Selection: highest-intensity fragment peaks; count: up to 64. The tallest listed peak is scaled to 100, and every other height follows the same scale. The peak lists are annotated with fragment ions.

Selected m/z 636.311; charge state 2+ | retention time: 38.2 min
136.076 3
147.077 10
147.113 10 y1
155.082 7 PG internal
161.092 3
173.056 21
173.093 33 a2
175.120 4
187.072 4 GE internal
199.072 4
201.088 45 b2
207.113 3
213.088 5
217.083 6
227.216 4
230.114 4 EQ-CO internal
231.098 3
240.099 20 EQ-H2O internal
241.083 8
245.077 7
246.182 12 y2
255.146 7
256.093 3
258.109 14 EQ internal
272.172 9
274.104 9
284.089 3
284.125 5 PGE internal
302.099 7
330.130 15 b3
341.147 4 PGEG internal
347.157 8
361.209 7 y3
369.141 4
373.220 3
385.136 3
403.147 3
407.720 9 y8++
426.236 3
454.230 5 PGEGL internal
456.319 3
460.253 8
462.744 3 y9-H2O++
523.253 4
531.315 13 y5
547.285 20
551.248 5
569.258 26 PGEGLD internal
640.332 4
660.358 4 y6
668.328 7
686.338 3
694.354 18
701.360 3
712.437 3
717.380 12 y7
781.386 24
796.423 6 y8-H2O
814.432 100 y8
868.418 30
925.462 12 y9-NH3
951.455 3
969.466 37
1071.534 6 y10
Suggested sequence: AEEQPGEGLDVK (near certain, 99%)
PTMs: none
Molecular formula: C53H86N14O22
Intensity explained: 54%
Source protein: UBX domain-containing protein 4 (ubxn4, Q6P267)
Position in protein: 175-186
Measured neutral mass: 1270.607 Da
Residues the ladder does not order: A1-E2, G8-L9

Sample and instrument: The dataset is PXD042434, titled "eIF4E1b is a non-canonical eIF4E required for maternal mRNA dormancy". This sample is of Danio rerio origin. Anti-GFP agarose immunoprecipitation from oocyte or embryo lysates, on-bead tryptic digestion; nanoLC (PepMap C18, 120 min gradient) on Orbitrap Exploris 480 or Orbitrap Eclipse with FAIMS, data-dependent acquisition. Digested with trypsin. Fragmentation by HCD.